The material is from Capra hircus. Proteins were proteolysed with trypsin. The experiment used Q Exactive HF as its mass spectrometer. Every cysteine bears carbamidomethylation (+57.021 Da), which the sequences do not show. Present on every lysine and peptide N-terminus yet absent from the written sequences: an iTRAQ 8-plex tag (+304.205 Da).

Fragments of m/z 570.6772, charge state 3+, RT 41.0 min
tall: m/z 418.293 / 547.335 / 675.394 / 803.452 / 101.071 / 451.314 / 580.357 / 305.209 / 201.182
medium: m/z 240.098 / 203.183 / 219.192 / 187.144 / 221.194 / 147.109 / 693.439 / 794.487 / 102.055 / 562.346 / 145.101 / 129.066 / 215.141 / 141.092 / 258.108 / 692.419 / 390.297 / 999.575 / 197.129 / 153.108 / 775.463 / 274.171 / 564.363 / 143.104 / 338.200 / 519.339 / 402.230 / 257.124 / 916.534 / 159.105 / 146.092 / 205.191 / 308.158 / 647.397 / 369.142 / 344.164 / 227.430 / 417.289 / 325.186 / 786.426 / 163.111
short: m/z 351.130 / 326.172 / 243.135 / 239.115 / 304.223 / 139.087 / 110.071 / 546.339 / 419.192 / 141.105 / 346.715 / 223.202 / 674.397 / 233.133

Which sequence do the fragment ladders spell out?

From precursor m/z 570.6772 and charge 3+, the neutral mass comes to 1709.010 Da.

y series | from C-terminus | start H2O + H+ (19.018):
y1 451.314: +432.296 = K(+304.21)
y2 580.357: +129.043 = E
y3 693.439: +113.082 = L/I
y4 794.487: +101.048 = T
Step from the final y ion to the whole peptide (MH+): 915.53 = a gap that this step does not resolve

b series, read from the N-terminus, starting from a proton (1.007):
b1 418.293: +417.286 = L/I with the terminal +304.21
b2 547.335: +129.042 = E
b3 675.394: +128.059 = Q
b4 803.452: +128.058 = Q
b5 916.534: +113.082 = L/I

Answer: the peptide is IEQQLTLEK, with calculated mass 1709.018 Da. The steps do not tell L from I, so the letters chosen there are not shown by the ladders.

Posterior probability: 0.90
Next best: LEQQLTIEK (prob. 0.10)
Fragment ions, assuming the first: 451.314 [y1], 580.357 [y2], 693.439 [y3], 794.487 [y4], 418.293 [b1], 547.335 [b2], 675.394 [b3], 803.452 [b4], 916.534 [b5], 562.346 [y2-18], 786.426 [b4-17], 999.575 [b6-18], 390.297 [a1], 519.339 [a2], 647.397 [a3], 240.098 [int EQ-18], 257.124 [int QQ], 258.108 [int EQ], 101.071 [imm. Q], 102.055 [imm. E], 305.209 [cleaved tag]